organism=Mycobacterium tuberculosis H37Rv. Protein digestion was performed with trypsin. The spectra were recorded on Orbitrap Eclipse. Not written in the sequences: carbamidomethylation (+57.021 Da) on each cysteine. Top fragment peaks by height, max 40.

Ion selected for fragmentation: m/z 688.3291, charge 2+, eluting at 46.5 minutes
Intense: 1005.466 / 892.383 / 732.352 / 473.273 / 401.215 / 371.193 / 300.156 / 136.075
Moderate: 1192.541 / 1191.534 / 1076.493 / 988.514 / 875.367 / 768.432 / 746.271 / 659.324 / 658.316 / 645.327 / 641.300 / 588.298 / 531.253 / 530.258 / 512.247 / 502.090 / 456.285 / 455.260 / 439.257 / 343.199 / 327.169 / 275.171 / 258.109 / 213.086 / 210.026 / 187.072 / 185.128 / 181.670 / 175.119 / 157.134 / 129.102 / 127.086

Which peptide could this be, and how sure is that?
LADAICSGDPTGAK, 99%

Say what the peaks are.
y(1)-H2O at 129.102, a(2) at 157.134, b(2) at 185.128, int AD at 187.072, int DP at 213.086, int ADA at 258.109, y(3) at 275.171, b(3) at 300.156, a(4) at 343.199, b(4) at 371.193, y(5)-H2O at 455.260, y(5) at 473.273, y(6) at 588.298, y(7) at 645.327, y(8) at 732.352, y(9)-NH3 at 875.367, y(9) at 892.383, y(10) at 1005.466, y(11) at 1076.493, y(12) at 1191.534

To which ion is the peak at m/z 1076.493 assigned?
Assignment for m/z 1076.493: y(11), i.e. the last 11 residues (AICSGDPTGAK), charge 1+.

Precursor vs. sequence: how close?
Using the theoretical m/z of 688.3297, one obtains an error of -0.9 ppm.

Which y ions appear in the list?
y3, y5, y6, y7, y8, y9, y10, y11 and y12.